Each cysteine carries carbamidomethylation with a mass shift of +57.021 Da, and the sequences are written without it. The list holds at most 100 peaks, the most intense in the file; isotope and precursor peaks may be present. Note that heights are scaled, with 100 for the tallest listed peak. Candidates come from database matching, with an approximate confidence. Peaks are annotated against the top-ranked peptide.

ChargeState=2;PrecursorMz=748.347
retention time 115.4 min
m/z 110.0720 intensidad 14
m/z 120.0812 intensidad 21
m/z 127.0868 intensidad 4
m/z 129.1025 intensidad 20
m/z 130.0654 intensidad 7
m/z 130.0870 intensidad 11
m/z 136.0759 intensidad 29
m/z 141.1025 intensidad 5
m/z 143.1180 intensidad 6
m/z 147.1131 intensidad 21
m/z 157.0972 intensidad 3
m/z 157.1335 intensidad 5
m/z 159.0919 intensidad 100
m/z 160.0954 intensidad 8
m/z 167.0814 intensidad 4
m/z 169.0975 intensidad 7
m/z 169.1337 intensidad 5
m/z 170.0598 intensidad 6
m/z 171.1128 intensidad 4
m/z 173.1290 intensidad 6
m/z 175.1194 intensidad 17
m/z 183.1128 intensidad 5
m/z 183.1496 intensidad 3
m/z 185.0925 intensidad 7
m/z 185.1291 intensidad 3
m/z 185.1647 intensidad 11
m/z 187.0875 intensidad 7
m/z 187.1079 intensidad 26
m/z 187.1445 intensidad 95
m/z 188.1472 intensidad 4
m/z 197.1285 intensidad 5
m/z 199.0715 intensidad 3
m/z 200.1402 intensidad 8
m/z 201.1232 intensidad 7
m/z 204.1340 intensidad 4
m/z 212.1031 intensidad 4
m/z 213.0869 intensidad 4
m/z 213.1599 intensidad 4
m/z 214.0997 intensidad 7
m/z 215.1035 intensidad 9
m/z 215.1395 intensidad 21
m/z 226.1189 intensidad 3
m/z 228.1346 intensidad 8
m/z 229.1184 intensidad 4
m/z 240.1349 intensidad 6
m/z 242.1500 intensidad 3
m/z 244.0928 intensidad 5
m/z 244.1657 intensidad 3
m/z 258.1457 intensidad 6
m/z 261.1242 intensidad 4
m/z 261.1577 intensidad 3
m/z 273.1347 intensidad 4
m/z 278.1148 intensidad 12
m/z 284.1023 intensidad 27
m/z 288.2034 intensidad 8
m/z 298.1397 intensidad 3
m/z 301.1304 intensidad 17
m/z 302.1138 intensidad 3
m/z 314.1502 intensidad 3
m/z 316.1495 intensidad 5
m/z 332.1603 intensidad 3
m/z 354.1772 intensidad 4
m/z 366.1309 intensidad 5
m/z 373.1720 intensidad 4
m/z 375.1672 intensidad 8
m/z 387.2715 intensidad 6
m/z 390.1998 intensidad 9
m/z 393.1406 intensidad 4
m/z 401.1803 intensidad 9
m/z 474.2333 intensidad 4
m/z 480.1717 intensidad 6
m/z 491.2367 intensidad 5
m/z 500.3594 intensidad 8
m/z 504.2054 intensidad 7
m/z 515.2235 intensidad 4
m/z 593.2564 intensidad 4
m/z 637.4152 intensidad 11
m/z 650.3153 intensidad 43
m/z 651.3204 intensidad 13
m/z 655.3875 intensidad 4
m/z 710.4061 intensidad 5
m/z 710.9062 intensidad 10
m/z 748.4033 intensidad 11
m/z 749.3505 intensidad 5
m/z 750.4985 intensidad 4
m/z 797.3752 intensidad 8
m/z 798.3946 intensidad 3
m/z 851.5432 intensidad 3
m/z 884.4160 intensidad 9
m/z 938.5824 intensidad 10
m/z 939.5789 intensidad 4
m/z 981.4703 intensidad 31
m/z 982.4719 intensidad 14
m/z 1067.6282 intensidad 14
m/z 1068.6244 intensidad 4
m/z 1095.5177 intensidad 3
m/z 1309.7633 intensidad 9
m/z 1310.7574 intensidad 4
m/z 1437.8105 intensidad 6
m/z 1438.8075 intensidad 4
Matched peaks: 147.1131: y1 +K; 390.1998: y3 +NE; 650.3153: y5 +PY; 797.3752: y6 +F; 884.4160: y7 +S; 981.4703: y8 +P; 491.2367: y8(2+); 1095.5177: y9 +N; 215.1035: b2 +DV; 401.1803: b3 +W; 515.2235: b4 +N; 129.1025: y1-H2O; 130.0870: y1-NH3; 258.1457: y2-H2O; 373.1720: y3-NH3; 187.1079: a2; 314.1502: internal PSF-H2O; 332.1603: internal PSF; 375.1672: internal PYN; 120.0812: imm(F); 136.0759: imm(Y); 159.0919: imm(W); 160.0954: imm(W)+i; 651.3204: y5+i; 982.4719: y8+i
Best hit: DVWNPSFPYNEK, almost certain
PTMs: none
Calculated monoisotopic mass: 1494.6779 Da
Explained intensity: 42%
Backbone bonds with an ion: 8 of 11
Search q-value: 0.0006
Species: Caenorhabditis elegans

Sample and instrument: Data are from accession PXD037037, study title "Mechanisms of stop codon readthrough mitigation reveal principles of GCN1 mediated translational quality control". The study's record names Caenorhabditis elegans and Homo sapiens. The peptides result from digestion with trypsin. MS/MS on Q Exactive HF, fragmentation by HCD.